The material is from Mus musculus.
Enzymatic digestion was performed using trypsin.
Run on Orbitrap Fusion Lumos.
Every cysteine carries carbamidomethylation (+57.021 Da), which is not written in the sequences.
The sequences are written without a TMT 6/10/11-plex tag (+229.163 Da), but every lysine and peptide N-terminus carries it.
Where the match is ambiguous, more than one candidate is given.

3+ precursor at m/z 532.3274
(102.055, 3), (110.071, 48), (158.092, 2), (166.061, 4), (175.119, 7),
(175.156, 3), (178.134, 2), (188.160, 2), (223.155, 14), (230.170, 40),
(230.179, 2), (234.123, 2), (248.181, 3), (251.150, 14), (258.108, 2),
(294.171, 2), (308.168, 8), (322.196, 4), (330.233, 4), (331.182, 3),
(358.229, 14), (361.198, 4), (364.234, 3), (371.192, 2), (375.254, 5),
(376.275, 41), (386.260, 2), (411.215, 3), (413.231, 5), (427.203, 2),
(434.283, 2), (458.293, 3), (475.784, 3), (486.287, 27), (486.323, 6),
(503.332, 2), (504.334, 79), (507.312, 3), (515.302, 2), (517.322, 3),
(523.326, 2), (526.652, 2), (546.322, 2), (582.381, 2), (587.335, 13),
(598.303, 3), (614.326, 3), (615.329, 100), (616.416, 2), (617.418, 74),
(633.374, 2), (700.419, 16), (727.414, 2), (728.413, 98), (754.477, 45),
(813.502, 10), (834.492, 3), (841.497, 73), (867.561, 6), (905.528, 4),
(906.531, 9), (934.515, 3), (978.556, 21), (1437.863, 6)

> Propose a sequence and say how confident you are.
QQEIIHLQK (confidence 0.99)

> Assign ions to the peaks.
b3 (615.329), b4 (728.413), y2 (504.334), y3 (617.418), b5 (841.497), H immonium (110.071), y4 (754.477), y1 (376.275), tag ion (230.170), b2 (486.287), b6 (978.556), a4 (700.419), b1 (358.229), internal IH-CO (223.155), internal IH (251.150), a3 (587.335), a5 (813.502), y2-H2O (486.323), y5 (867.561), a1 (330.233), a2 (458.293), internal IIH (364.234), E immonium (102.055), b3-NH3 (598.303), internal QE (258.108), y5 2+ (434.283), b7 2+ (546.322), internal QEI (371.192), p-NH3 3+ (526.652)

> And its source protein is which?
GRIP and coiled-coil domain-containing protein 2 (Gcc2, Q8CHG3), residues 212 to 220.

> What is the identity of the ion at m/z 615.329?
m/z 615.329, ion b3, the first 3 residues (QQE), charge 1+.

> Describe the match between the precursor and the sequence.
The error is -0.3 ppm relative to the theoretical m/z of 532.3276.